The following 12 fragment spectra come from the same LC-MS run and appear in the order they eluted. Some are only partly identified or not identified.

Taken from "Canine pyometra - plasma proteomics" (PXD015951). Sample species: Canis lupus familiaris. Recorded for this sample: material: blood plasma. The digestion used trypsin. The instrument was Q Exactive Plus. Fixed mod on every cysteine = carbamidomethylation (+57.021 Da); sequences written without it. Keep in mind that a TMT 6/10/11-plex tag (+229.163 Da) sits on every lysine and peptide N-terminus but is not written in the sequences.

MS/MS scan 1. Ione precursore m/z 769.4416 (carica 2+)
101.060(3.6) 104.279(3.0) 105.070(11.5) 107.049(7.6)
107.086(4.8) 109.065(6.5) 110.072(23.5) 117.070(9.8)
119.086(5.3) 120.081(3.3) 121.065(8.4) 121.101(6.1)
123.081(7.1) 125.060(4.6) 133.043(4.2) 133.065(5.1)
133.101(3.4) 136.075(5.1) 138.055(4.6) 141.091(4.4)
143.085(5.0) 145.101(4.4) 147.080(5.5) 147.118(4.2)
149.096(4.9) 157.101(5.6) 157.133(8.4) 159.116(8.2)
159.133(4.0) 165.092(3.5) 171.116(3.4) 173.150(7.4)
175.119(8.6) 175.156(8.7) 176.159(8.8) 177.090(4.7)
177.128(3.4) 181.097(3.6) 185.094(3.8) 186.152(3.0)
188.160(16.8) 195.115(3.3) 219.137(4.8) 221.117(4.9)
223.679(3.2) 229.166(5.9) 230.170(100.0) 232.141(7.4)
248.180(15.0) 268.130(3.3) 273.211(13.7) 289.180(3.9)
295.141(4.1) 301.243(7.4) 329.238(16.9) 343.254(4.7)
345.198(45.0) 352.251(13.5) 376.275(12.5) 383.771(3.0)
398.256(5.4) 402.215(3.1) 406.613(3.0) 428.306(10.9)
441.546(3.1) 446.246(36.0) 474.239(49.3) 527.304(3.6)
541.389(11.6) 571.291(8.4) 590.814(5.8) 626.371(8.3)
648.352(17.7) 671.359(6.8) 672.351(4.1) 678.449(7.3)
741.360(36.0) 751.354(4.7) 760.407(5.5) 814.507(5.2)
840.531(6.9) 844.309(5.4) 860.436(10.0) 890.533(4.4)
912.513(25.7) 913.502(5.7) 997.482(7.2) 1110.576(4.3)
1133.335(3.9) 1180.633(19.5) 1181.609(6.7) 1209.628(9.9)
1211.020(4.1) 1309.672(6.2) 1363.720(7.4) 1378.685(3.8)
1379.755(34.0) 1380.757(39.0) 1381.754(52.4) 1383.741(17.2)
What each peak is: 110.072 (imm. H), 136.075 (imm. Y), 230.170 (intact tag), 301.243 (a1), 329.238 (b1), 376.275 (y1), 428.306 (b2), 541.389 (b3), 626.371 (y3), 678.449 (b4), 860.436 (y5), 912.513 (b6), 997.482 (y6), 1110.576 (y7), 1209.628 (y8)
Candidates, best first:
* VVLHPDYSK with a sodium ion in place of a proton (+21.982 Da); the site is not settled 0.60
* other 0.40

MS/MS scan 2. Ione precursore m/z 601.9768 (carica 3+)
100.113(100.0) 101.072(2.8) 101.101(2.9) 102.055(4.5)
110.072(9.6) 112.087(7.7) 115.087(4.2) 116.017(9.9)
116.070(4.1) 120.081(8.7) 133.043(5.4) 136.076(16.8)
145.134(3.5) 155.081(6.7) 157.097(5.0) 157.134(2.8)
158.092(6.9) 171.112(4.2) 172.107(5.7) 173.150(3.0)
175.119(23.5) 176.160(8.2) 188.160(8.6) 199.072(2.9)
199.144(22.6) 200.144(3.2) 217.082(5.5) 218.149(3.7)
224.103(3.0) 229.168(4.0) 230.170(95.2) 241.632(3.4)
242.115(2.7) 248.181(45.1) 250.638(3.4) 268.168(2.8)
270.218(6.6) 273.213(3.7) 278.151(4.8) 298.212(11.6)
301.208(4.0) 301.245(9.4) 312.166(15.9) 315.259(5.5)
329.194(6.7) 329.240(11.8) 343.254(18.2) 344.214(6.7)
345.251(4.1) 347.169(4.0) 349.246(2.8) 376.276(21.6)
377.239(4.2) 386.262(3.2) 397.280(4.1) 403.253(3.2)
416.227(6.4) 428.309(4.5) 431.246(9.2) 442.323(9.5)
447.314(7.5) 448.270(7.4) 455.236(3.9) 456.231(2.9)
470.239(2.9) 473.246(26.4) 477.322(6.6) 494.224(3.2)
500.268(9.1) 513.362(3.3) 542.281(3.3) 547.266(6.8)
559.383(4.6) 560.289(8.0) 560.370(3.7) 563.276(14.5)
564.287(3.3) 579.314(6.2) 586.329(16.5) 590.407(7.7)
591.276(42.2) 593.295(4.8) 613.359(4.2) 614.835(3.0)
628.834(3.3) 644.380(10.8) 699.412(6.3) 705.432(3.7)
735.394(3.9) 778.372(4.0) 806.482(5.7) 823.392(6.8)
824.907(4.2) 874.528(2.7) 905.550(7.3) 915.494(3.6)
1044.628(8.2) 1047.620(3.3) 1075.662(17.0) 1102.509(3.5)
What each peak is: 102.055 (imm. E), 112.087 (imm. R-NH3), 133.043 (imm. C(cam)), 158.092 (y1-NH3), 175.119 (y1), 224.103 (internal-GSP-H2O), 230.170 (intact tag), 242.115 (internal-GSP), 312.166 (y3-NH3), 329.194 (y3), 344.214 (b1), 403.253 (a2), 416.227 (y4), 431.246 (b2), 455.236 (y5-H2O), 473.246 (y5), 500.268 (y10-NH3^2), 563.276 (a3), 586.329 (y6), 591.276 (b3), 699.412 (y7), 915.494 (y9), 1102.509 (b8)
Candidates, best first:
* NSCPPTSELLGSPGR isolated at M+3 0.99
Explained intensity: 35%
Organism: Canis lupus

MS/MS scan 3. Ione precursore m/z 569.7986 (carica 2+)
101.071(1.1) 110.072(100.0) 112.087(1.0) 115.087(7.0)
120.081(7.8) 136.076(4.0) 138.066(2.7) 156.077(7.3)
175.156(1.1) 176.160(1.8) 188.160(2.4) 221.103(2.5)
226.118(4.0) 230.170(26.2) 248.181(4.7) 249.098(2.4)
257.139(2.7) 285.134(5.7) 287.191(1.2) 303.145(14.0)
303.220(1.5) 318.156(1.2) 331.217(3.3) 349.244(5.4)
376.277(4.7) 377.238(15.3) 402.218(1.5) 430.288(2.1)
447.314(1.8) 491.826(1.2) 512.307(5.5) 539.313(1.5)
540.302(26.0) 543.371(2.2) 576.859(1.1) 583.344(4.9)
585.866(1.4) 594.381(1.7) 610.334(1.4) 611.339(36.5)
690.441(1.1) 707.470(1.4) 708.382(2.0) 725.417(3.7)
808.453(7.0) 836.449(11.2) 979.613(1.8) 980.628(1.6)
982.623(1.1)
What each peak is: 101.071 (imm. Q), 110.072 (imm. H), 120.081 (imm. F), 136.076 (imm. Y), 226.118 (internal-PQ), 230.170 (intact tag), 285.134 (y2-H2O), 303.145 (y2), 349.244 (a1), 377.238 (b1), 512.307 (a2), 540.302 (b2), 583.344 (a3), 611.339 (b3), 808.453 (a5), 836.449 (b5)
Candidates, best first:
* FYAPQHF 0.90
Explained intensity: 78%

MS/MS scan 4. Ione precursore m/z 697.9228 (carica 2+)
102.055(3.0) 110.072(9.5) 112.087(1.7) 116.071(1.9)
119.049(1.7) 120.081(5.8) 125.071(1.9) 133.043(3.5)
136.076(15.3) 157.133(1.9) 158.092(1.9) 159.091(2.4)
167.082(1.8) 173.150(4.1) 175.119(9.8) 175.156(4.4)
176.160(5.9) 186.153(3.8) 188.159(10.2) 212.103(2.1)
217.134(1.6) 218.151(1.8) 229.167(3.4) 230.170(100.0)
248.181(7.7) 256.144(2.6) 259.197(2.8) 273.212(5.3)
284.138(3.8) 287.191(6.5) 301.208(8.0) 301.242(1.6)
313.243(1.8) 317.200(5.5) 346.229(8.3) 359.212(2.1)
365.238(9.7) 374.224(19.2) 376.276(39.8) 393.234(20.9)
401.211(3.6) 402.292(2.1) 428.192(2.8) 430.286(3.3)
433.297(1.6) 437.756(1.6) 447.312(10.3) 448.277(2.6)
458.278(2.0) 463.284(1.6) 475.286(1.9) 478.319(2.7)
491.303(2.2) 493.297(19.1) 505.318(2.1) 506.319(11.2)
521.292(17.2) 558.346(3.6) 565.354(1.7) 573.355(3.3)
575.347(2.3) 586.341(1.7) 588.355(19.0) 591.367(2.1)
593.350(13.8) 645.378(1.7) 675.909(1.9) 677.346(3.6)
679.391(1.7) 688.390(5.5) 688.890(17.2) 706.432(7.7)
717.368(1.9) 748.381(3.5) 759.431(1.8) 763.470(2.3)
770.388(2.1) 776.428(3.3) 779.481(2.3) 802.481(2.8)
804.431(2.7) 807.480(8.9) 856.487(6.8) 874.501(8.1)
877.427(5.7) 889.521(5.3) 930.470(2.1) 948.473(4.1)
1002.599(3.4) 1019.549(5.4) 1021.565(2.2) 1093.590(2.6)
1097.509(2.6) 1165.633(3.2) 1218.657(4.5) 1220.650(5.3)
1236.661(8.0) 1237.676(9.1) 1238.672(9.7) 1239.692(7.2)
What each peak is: 136.076 (imm. Y), 230.170 (intact tag), 365.238 (a1), 376.276 (y1), 393.234 (b1), 478.319 (a2), 491.303 (y2), 493.297 (y7-NH3^2), 506.319 (b2), 565.354 (a3), 588.355 (y3), 593.350 (b3), 706.432 (b4), 779.481 (a5), 802.481 (y5), 807.480 (b5), 889.521 (y6), 1002.599 (y7), 1019.549 (b7)
Candidates, best first:
* YLSLTPDK 0.99
Explained intensity: 45%

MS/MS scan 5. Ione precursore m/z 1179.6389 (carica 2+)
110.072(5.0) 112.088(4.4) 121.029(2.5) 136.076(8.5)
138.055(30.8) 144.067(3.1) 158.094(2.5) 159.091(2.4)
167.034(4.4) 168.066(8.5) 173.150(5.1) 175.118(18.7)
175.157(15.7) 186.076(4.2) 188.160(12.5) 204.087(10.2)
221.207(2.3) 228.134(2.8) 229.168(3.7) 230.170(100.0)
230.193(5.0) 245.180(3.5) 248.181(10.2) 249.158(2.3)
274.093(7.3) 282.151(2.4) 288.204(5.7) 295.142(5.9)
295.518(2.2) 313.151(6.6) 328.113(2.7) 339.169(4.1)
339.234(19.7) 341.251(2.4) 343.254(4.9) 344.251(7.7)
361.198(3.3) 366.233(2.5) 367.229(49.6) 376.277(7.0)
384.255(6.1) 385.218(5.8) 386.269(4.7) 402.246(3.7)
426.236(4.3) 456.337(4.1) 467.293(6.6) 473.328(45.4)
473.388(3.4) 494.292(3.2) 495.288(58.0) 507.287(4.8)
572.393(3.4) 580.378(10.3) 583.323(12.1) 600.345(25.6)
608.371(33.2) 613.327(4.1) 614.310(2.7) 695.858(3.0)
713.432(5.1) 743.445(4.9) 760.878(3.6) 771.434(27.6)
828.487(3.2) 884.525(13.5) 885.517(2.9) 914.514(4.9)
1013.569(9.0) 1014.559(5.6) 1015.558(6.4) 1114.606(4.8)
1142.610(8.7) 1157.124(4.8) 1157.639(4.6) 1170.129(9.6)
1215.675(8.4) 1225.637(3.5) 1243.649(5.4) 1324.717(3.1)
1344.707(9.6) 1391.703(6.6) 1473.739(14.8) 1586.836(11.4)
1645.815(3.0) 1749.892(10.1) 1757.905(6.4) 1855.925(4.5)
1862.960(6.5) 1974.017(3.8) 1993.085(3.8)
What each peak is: 110.072 (imm. H), 112.088 (imm. R-NH3), 136.076 (imm. Y), 158.094 (y1-NH3), 175.118 (y1), 228.134 (internal-NI), 230.170 (intact tag), 288.204 (y2), 295.142 (internal-PTN-H2O), 313.151 (internal-PTN), 339.234 (a1), 367.229 (b1), 385.218 (y3-NH3), 402.246 (y3), 426.236 (internal-NIPT), 467.293 (a2), 495.288 (b2), 580.378 (a3), 583.323 (y5-NH3), 600.345 (y5), 608.371 (b3), 713.432 (y6), 743.445 (a4), 771.434 (b4), 884.525 (b5), 914.514 (y8), 1013.569 (b6), 1015.558 (y9), 1114.606 (y10), 1142.610 (b7), 1170.129 (precursor-H2O^2), 1215.675 (y11), 1225.637 (b8-H2O), 1243.649 (b8), 1324.717 (b9-H2O), 1344.707 (y12), 1473.739 (y13), 1586.836 (y14), 1749.892 (y15), 1757.905 (b13), 1862.960 (y16), 1974.017 (y17-NH3)
Candidates, best first:
* HQLYIEETVTSNIPTNLR isolated at M+1 0.99
Explained intensity: 65%

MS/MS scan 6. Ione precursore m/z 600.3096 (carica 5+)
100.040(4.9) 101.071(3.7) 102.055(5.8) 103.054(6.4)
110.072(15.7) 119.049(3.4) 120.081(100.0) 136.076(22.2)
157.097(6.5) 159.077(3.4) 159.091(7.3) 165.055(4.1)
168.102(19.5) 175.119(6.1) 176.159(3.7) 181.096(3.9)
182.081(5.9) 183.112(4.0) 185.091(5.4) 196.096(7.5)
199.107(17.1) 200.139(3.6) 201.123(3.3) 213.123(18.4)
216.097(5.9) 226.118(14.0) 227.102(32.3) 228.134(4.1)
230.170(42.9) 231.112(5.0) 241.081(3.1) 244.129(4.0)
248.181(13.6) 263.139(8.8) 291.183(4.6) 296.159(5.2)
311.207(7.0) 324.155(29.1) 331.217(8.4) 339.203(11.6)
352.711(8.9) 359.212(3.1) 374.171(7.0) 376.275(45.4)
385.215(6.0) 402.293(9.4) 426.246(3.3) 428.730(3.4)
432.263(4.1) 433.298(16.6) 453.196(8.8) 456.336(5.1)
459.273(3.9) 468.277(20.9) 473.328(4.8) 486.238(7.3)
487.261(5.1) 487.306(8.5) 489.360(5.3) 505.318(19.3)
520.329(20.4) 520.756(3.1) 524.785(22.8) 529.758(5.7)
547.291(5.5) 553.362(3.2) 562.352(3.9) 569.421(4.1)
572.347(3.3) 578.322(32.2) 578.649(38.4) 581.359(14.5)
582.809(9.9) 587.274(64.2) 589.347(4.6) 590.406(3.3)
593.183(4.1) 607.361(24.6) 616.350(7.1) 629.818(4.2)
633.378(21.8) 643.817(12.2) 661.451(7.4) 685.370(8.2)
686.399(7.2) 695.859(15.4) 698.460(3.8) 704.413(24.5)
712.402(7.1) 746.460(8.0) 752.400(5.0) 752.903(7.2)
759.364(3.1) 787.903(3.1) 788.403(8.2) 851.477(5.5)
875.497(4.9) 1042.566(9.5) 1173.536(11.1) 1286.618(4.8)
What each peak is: 102.055 (imm. E), 110.072 (imm. H), 120.081 (imm. F), 230.170 (intact tag), 291.183 (b3^2), 331.217 (b1), 352.711 (y5^2), 374.171 (internal-PEF), 376.275 (y1), 385.215 (b5^2), 426.246 (y6^2), 428.730 (b6^2), 433.298 (y2), 468.277 (b2), 486.238 (b7^2), 520.329 (y3), 520.756 (b8-H2O^2), 529.758 (b8^2), 553.362 (a3), 581.359 (b3), 587.274 (b9^2), 589.347 (y4-H2O), 607.361 (y4), 643.817 (b10^2), 686.399 (y5-H2O), 704.413 (y5), 712.402 (b4), 851.477 (y6), 1173.536 (b9), 1286.618 (b10)
Candidates, best first:
* THIMGSDSDIFTNIGTPEFPSSGK isolated at M+1 0.95
Explained intensity: 45%

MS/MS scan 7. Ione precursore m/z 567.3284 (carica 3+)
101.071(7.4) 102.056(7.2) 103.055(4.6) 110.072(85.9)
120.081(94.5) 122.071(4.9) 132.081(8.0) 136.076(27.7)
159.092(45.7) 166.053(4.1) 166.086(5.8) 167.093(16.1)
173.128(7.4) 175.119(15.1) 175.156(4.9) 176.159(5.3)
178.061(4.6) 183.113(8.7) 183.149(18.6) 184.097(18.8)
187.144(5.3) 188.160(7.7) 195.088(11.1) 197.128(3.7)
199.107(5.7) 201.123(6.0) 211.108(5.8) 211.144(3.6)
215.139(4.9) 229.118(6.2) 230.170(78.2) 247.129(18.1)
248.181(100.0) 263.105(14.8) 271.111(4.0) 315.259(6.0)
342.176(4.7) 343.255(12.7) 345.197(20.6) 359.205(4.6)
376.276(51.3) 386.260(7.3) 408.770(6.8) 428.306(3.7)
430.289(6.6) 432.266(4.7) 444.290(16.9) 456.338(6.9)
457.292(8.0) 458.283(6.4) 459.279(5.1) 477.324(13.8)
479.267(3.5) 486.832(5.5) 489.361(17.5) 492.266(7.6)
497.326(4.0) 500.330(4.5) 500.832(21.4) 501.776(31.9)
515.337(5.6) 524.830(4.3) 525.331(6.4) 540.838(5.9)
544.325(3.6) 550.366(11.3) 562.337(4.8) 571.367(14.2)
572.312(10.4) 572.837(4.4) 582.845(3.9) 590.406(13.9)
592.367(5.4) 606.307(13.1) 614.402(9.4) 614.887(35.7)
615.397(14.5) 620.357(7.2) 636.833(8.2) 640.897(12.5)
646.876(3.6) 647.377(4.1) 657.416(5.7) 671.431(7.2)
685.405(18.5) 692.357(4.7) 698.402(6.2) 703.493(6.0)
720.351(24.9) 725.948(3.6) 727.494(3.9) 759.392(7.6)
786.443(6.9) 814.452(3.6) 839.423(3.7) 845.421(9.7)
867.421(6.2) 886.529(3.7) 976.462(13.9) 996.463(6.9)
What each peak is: 102.056 (imm. E), 120.081 (imm. F), 230.170 (intact tag), 345.197 (b1), 376.276 (y1), 489.361 (y2), 492.266 (b2), 590.406 (y3), 606.307 (b3), 692.357 (a4), 703.493 (y4), 720.351 (b4), 839.423 (a5), 867.421 (b5), 996.463 (b6)
Candidates, best first:
* DFNNFEITIK isolated at M+1 0.90
Explained intensity: 27%

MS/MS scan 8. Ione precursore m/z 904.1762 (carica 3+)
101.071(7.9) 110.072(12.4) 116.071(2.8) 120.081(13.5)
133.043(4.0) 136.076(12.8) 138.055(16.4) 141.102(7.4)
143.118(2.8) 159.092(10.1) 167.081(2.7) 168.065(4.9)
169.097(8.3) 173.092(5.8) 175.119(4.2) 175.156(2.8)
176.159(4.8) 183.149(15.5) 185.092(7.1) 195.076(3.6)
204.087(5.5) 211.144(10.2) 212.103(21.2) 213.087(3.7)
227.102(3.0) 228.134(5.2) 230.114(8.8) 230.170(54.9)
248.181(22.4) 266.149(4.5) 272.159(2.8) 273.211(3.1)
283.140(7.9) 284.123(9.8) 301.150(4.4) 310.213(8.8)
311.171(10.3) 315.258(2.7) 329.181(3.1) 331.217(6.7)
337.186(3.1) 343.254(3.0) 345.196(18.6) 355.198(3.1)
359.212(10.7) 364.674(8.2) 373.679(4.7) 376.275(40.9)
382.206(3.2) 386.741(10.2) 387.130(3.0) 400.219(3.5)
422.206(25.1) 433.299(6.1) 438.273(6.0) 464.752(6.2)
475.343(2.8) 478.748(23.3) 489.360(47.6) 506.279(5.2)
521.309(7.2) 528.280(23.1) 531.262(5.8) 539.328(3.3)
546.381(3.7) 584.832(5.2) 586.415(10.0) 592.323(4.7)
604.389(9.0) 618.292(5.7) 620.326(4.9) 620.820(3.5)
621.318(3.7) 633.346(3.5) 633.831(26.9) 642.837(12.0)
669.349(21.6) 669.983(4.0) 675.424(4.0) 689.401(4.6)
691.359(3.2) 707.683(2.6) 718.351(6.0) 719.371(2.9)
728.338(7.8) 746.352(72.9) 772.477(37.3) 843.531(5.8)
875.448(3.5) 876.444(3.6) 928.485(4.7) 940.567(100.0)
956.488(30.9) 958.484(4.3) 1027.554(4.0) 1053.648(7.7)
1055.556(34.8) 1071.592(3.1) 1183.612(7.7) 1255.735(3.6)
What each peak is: 101.071 (imm. Q), 141.102 (internal-PA-CO), 169.097 (internal-PA), 173.092 (internal-TA), 183.149 (internal-PL-CO), 211.144 (internal-PL), 212.103 (internal-QT-H2O), 228.134 (internal-VQ), 230.114 (internal-QT), 230.170 (intact tag), 266.149 (internal-PAP), 272.159 (internal-TAV), 283.140 (internal-QTA-H2O), 284.123 (internal-PAD), 301.150 (internal-QTA), 310.213 (internal-PLV), 311.171 (internal-VQT-H2O), 329.181 (internal-VQT), 337.186 (internal-PAPA), 345.196 (b1), 376.275 (y1), 386.741 (y5^2), 400.219 (internal-VQTA), 438.273 (internal-QPLV), 489.360 (y2), 531.262 (b3), 604.389 (y3), 618.292 (b4), 675.424 (y4), 728.338 (b5-H2O), 746.352 (b5), 772.477 (y5), 940.567 (y7), 956.488 (b7), 1053.648 (y8), 1055.556 (b8), 1183.612 (b9), 1255.735 (y10)
Candidates, best first:
* N[Deamidated]GESQPLVQTAVTTIPAPADLK isolated at M+1 0.75
* other 0.25

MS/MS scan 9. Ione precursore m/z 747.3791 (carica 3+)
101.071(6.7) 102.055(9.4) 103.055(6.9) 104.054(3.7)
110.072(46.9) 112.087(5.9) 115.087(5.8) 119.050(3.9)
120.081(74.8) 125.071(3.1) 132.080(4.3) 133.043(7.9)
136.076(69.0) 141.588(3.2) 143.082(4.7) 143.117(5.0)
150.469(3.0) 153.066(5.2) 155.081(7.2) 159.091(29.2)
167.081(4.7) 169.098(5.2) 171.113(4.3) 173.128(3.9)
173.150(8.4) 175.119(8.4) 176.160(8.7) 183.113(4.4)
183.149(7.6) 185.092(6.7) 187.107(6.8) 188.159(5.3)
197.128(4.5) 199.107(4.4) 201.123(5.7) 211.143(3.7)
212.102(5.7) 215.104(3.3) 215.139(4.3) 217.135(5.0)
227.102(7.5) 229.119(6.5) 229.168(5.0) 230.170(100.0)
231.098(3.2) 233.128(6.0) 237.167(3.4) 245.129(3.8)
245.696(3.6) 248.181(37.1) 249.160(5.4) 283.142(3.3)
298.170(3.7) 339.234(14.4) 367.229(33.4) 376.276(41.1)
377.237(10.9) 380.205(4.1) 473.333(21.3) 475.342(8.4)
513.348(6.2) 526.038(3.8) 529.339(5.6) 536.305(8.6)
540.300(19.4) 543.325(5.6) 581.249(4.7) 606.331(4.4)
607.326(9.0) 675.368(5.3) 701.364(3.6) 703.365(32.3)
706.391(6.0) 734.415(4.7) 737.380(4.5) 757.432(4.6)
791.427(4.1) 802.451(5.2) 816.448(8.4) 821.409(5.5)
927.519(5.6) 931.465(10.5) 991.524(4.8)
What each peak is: 102.055 (imm. E), 104.054 (imm. M), 112.087 (imm. R-NH3), 120.081 (imm. F), 136.076 (imm. Y), 175.119 (y1), 230.170 (intact tag), 245.129 (y4-NH3^2), 377.237 (b1), 540.300 (b2), 543.325 (y5-CH4SO), 607.326 (y5), 675.368 (a3), 703.365 (b3), 706.391 (y6), 816.448 (b4), 821.409 (y7), 927.519 (y9-CH4SO), 931.465 (b5), 991.524 (y9)
Candidates, best first:
* FYYIDSTEGLDVTIM[Oxidation]AR isolated at M+1 0.99
Explained intensity: 44%
Organism: Canis lupus

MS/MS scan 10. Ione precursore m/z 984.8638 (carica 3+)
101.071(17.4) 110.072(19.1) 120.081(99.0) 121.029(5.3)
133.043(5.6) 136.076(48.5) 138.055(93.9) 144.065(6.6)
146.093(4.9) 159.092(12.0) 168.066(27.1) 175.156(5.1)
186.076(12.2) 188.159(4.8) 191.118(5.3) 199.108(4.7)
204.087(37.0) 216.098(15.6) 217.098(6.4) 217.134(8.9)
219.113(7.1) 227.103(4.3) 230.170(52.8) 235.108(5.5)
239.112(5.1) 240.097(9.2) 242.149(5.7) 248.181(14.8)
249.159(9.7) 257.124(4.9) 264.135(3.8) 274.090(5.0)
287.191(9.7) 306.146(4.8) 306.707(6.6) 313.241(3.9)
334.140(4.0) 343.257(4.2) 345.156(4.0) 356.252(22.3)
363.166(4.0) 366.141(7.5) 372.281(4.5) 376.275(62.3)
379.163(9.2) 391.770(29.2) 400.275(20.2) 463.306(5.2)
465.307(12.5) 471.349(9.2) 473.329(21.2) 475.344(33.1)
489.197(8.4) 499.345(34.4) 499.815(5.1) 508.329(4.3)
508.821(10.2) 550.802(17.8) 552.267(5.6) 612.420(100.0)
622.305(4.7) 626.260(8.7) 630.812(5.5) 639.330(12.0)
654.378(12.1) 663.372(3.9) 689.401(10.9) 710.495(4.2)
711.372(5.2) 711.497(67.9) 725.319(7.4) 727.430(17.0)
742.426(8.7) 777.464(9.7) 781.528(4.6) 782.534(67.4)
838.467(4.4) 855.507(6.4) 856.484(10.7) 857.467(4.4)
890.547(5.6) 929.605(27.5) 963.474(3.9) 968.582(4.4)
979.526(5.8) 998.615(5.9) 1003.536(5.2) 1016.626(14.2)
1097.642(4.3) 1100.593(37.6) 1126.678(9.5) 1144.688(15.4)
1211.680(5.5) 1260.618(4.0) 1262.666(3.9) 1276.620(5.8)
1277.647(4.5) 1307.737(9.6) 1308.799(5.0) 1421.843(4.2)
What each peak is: 101.071 (imm. Q), 110.072 (imm. H), 120.081 (imm. F), 133.043 (imm. C(cam)), 136.076 (imm. Y), 230.170 (intact tag), 287.191 (b1), 306.146 (internal-AFS), 306.707 (y3^2), 345.156 (internal-FSQ-H2O), 363.166 (internal-FSQ), 372.281 (a2), 376.275 (y1), 379.163 (internal-SQY), 400.275 (b2), 471.349 (a3), 475.344 (y2), 489.197 (internal-PFDE), 499.345 (b3), 550.802 (y7^2), 612.420 (b4), 622.305 (y8-NH3^2), 626.260 (internal-PFDEH), 630.812 (y8^2), 838.467 (y5-H2O), 856.484 (y5), 1003.536 (y6), 1100.593 (y7), 1260.618 (y8)
Candidates, best first:
* GLVLIAFSQYLQQCPFDEHVK isolated at M+2 0.40
* LVGPQSITCLESRTWYPEMPK isolated at M+2 0.15
* other 0.45
More than one peptide fits the precursor and some of the fragments.

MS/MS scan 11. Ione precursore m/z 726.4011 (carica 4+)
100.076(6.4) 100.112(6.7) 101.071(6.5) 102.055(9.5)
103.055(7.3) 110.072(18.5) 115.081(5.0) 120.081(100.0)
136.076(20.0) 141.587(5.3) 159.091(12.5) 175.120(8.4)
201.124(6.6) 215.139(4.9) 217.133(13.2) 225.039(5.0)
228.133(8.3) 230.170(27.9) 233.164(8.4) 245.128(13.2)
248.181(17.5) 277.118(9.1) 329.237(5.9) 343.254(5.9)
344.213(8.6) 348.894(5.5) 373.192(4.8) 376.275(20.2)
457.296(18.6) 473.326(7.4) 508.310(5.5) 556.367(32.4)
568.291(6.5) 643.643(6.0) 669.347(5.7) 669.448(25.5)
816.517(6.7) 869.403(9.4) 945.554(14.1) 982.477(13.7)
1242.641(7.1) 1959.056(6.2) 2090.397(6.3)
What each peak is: 101.071 (imm. Q), 102.055 (imm. E), 110.072 (imm. H), 120.081 (imm. F), 159.091 (imm. W), 175.120 (y1), 217.133 (internal-PF-CO), 228.133 (internal-VQ), 230.170 (intact tag), 245.128 (internal-PF), 277.118 (internal-FE), 344.213 (b1), 457.296 (b2), 556.367 (b3), 568.291 (y4), 669.347 (y10-H2O^2), 669.448 (b4), 816.517 (b5), 869.403 (y6), 945.554 (b6), 982.477 (y7), 1242.641 (y9)
Candidates, best first:
* NLVIFEVQQPFLFLLWDQQHR isolated at M+3 0.35
* NLVIFEVQ[Deamidated]QPFLFLLWDQQHR isolated at M+2 0.35
* NLVIFEVQQ[Deamidated]PFLFLLWDQQHR isolated at M+2 0.30
The extra dalton could be deamidation or an isotope peak.
Organism: Canis lupus

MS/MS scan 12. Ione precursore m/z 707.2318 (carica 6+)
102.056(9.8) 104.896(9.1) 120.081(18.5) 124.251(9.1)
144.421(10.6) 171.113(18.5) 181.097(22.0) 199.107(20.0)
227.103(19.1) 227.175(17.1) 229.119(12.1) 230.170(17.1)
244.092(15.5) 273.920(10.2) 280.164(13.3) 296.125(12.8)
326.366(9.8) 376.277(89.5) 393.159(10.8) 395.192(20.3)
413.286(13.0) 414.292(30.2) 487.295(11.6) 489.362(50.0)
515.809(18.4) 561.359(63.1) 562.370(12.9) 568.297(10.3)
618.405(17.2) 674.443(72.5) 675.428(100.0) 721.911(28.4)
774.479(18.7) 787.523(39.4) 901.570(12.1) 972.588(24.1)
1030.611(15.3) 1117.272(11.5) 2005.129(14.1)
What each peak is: 102.056 (imm. E), 120.081 (imm. F), 171.113 (internal-LG), 181.097 (internal-PT-H2O), 199.107 (internal-PT), 227.103 (internal-PE), 227.175 (internal-IL), 229.119 (internal-LD), 230.170 (intact tag), 244.092 (internal-NE), 376.277 (y1), 414.292 (b2), 489.362 (y2), 561.359 (b3), 618.405 (y3), 674.443 (b4), 675.428 (y4), 774.479 (y5), 787.523 (b5), 901.570 (b6), 972.588 (y7), 1030.611 (b7)
Candidates, best first:
* AIFILNEANNLGLLDPESVSLIILVSDGDPTVGELK isolated at M+1 0.45
* AIFILNEANN[Deamidated]LGLLDPESVSLIILVSDGDPTVGELK 0.25
* AIFILNEAN[Deamidated]NLGLLDPESVSLIILVSDGDPTVGELK 0.20
The extra dalton could be deamidation or an isotope peak.